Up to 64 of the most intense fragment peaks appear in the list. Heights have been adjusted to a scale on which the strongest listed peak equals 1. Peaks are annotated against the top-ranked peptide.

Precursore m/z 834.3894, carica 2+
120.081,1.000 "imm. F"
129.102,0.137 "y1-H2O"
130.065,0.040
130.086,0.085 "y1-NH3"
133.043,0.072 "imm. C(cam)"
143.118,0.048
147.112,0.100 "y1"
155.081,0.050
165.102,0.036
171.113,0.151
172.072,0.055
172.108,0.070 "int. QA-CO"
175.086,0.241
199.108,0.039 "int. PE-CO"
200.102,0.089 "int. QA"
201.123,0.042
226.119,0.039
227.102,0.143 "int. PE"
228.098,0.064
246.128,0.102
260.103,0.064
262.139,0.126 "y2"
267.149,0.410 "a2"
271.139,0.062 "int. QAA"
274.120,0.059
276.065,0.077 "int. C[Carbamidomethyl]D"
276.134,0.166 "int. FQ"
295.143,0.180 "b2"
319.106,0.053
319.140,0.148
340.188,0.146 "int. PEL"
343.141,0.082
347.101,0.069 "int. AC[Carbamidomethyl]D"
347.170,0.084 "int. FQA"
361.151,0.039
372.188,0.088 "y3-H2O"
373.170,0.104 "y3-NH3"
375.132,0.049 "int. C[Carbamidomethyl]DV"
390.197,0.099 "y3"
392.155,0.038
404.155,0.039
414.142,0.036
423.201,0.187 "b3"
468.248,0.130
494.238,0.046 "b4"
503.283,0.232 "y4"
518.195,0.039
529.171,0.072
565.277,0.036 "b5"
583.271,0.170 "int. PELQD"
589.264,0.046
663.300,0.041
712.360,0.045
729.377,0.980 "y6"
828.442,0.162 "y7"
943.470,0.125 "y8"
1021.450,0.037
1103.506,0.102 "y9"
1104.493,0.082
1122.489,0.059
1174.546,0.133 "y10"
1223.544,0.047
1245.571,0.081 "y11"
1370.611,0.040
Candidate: FFQAAC[Carbamidomethyl]DVPELQDK
Estimated confidence: very strong
Other contenders: none close
Modified residues: carbamidomethylation on C6
Calculated monoisotopic mass: 1666.7661 Da
Explained intensity: 73%
Backbone bonds with an ion: 11 of 13
Source protein: IQ motif containing GTPase activating protein 1 (Iqgap1, A0A8I6AJK7)
Residues: 1384-1397
Organism: Rattus norvegicus
Order not shown by the fragments: P9-E10

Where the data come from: The sample comes from Rattus norvegicus. Experimental condition: material: bone marrow mesenchymal stem cells (lysate); pull-down: anti-IPO7 antibody; extract: immunoprecipitate. Cleavage enzyme: trypsin. Measured on Q Exactive. Fragment m/z values are singly charged equivalents where a charge could be assigned, and as recorded otherwise.